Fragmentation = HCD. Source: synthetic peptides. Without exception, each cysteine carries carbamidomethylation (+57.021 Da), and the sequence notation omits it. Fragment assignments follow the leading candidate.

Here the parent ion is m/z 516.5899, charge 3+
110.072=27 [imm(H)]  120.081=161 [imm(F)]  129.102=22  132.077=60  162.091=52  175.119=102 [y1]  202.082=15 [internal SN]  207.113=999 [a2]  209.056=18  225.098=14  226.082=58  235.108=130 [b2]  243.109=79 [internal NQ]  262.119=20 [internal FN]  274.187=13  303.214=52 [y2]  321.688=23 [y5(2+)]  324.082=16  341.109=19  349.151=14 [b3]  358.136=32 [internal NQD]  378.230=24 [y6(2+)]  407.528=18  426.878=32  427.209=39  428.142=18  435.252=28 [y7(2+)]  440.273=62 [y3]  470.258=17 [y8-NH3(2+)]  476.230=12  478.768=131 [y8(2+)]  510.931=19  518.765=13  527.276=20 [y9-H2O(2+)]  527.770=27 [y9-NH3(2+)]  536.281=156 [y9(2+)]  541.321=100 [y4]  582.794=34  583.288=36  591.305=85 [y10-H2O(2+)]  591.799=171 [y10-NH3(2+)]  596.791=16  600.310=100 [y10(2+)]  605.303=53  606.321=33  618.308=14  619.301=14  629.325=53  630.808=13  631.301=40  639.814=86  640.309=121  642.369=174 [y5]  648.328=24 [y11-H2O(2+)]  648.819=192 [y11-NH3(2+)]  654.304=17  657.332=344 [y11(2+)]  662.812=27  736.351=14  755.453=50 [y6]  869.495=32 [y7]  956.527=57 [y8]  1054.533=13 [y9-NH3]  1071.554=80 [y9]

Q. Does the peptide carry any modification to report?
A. The answer is no.

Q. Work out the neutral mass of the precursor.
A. The calculation (m/z − 1.00728) × 3 returns 1546.748 Da.

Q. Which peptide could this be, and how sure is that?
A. SFNQDSNLTTHKR (prob. 99%)

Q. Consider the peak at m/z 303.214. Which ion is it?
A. The identity of the m/z 303.214 peak is y2: the last 2 residues (KR), charge 1+.

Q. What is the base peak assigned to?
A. m/z 207.113, ion a2, the first 2 residues (SF), charge 1+, minus CO.

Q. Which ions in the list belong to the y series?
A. y1, y2, y3, y4, y5, y6, y7, y8, y9, y10 and y11.

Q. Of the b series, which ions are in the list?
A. b2 and b3.